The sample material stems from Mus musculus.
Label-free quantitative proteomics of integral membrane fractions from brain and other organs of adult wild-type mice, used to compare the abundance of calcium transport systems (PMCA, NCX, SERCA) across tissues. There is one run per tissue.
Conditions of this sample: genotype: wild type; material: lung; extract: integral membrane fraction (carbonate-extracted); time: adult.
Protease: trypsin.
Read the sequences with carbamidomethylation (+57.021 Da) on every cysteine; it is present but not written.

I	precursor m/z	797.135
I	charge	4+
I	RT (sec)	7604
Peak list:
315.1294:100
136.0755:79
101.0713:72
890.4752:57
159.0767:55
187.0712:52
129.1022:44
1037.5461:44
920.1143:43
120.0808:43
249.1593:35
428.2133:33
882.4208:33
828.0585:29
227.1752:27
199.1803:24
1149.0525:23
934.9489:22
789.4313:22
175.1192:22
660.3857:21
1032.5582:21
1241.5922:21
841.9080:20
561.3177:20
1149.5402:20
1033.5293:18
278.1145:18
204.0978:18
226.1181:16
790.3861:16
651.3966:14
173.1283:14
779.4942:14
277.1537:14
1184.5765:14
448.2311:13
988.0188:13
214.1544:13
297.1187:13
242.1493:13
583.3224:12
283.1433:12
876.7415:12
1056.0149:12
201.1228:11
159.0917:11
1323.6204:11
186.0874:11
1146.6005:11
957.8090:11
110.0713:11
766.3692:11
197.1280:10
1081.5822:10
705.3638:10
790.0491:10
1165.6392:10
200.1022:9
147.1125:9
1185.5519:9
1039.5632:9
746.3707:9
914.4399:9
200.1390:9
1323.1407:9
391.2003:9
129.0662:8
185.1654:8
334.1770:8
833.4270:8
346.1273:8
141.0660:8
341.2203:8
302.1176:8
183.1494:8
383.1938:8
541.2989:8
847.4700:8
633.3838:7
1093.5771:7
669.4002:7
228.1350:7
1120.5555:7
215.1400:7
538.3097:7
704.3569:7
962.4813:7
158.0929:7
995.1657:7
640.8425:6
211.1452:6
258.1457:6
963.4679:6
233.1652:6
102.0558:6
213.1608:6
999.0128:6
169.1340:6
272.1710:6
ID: DAQILYNAGENKWGTDEDKFTEVLCLR
P(correct): 99%
Other contenders: none
Modifications: only the fixed ones | Formula: C139H213N37O47S | Calculated monoisotopic mass: 3184.5135 Da | Backbone bonds with an ion: 22 of 26 | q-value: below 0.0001
What each peak is:
101.0713	Q immonium
102.0558	E immonium
120.0808	F immonium
129.0662	internal AG
136.0755	Y immonium
158.0929	y1-NH3
159.0767	a2
159.0917	W immonium
175.1192	y1
185.1654	internal VL-CO
186.0874	internal NA
187.0712	b2
199.1803	internal IL-CO
200.1022	internal AQ
213.1608	internal VL
214.1544	internal QI-CO
227.1752	internal IL
242.1493	internal QI
249.1593	internal LY-CO
277.1537	internal LY
278.1145	internal YN
297.1187	b3-H2O
315.1294	b3
346.1273	internal TDE
391.2003	internal LYN
428.2133	b4
448.2311	y3
541.2989	b5
561.3177	y4
583.3224	y9++
640.8425	y10++
660.3857	y5
704.3569	b6
705.3638	y11++
766.3692	y19+++
789.4313	y6
790.0491	y20+++
790.3861	y20+++ isotope
828.0585	y21+++
841.9080	y14++
882.4208	y22+++
890.4752	y7
920.1143	y23+++
934.9489	y15++
957.8090	y24+++
999.0128	y16++
1037.5461	y8
1056.0149	y17++
1120.5555	y18++
1149.0525	y19++
1165.6392	y9
1184.5765	y20++
1241.5922	y21++
1323.1407	y22++